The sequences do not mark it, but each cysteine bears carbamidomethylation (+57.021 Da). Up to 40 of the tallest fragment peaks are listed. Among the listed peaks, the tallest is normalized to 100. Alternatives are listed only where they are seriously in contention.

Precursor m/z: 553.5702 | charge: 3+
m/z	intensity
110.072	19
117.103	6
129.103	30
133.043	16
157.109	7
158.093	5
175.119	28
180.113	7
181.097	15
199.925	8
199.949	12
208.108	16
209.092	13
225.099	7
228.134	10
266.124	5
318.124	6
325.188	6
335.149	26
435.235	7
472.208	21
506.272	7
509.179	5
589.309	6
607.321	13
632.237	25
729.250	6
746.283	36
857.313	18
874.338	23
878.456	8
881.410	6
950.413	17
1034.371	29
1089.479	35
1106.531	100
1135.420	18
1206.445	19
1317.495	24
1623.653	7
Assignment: QPVQATCQNCHCR (0.99)
Elemental formula: C63H103N25O22S3 | Calculated mass: 1657.6872 Da | Precursor error: +1.0 ppm | Intensity explained: 57% | Cleavages seen: 9 of 12 | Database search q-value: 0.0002 | Protein match: RING finger and CHY zinc finger domain-containing protein 1 isoform X1 (408590, A0A7M7TES7) | Order not fixed by the main ion series: Q1-V3, Q4-A5
Labelled peaks:
- y1, 175.119
- y2, 335.149
- y3, 472.208
- y4, 632.237
- y5, 746.283
- y6, 874.338
- y7, 1034.371
- y8, 1135.420
- b3, 325.188
- y1-H2O, 157.109
- y1-NH3, 158.093
- y2-NH3, 318.124
- y5-NH3, 729.250
- y6-NH3, 857.313
- y7-NH3^2, 509.179
- y10-NH3, 1317.495
- b2-H2O, 208.108
- b2-NH3, 209.092
- b4-H2O, 435.235
- b5-H2O, 506.272
- b6-H2O, 607.321
- int VQ, 228.134
- imm. H, 110.072
- imm. C(cam), 133.043

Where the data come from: Sample from Apis mellifera. The study asks why honey bees selected for royal jelly production raise far more queens, focusing on sensory differences in nurse bees. Antennal proteomes of nurse bees from unselected Italian bees and royal jelly bees (3 colonies each) were compared by label-free quantification. Proteins were cut into peptides with trypsin. Spectra from Q Exactive.